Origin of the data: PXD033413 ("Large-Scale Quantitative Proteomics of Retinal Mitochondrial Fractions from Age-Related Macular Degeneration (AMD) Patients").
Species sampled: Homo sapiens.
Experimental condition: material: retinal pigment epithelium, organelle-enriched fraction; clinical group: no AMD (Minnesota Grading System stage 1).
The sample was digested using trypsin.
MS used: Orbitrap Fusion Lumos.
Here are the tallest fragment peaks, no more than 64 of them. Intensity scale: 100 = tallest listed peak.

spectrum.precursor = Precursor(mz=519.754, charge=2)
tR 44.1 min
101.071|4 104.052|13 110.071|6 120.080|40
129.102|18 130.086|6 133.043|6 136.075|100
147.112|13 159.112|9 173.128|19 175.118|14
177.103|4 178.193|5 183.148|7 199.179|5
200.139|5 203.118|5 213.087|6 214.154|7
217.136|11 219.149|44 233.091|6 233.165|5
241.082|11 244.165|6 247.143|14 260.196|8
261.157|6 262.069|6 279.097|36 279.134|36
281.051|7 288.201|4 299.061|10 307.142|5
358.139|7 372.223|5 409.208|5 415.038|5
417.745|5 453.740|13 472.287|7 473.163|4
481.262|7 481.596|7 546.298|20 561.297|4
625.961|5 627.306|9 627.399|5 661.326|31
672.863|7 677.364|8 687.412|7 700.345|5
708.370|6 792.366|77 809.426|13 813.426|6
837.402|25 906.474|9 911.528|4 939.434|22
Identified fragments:
m/z 175.118: y1
m/z 288.201: y2
m/z 546.298: y5
m/z 661.326: y6
m/z 792.366: y7
m/z 939.434: y8
m/z 247.143: b2
m/z 219.149: a2
m/z 104.052: imm. M
m/z 120.080: imm. F
Possible sequences:
1) VFMDSNGIR: firm
Modified residues: none
Calculated mass: 1037.4964 Da
Matched intensity: 33%
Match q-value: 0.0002
Organism: Homo sapiens
Measured neutral mass: 1037.493 Da
Order not fixed by the main ion series: S5-G7